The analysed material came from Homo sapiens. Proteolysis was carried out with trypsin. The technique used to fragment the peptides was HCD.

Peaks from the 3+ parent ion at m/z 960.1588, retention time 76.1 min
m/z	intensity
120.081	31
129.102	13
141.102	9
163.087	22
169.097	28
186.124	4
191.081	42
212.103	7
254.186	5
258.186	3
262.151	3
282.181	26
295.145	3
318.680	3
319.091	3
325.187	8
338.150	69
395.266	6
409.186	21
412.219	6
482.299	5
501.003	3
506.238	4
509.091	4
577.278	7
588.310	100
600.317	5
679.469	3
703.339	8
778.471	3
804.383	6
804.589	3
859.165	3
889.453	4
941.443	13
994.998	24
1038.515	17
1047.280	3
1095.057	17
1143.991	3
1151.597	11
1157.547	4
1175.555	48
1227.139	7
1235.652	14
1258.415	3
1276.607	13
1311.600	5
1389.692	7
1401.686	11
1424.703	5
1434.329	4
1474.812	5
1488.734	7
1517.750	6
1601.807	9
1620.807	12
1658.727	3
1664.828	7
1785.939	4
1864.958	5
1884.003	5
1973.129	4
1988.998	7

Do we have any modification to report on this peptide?
Yes. Modification list: carbamylation on the N-terminus.

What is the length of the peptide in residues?
Number of residues: 25.

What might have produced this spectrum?
[Carbamyl]-FFAPAILSPNLFQLTPHHTDPQTSR [99%]

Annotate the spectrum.
120.08 = imm(F); 141.10 = internal AP-CO; 163.09 = a1; 169.10 = internal AP; 191.08 = b1; 212.10 = internal PN; 262.15 = y2; 282.18 = internal PAI; 325.19 = internal PNL; 338.15 = b2; 395.27 = internal PAIL; 409.19 = b3; 412.22 = internal LSPN; 482.30 = internal PAILS; 506.24 = b4; 577.28 = b5; 588.31 = y5; 600.32 = internal PNLFQ; 703.34 = y6; 804.38 = y7; 889.45 = y15(2+); 941.44 = y8; 995.00 = y17(2+); 1038.52 = y18(2+); 1095.06 = y19(2+); 1151.60 = y20(2+); 1157.55 = y10-H2O; 1175.56 = y10; 1227.14 = y22-NH3(2+); 1235.65 = y22(2+); 1276.61 = y11; 1389.69 = y12; 1517.75 = y13; 1664.83 = y14; 1989.00 = y17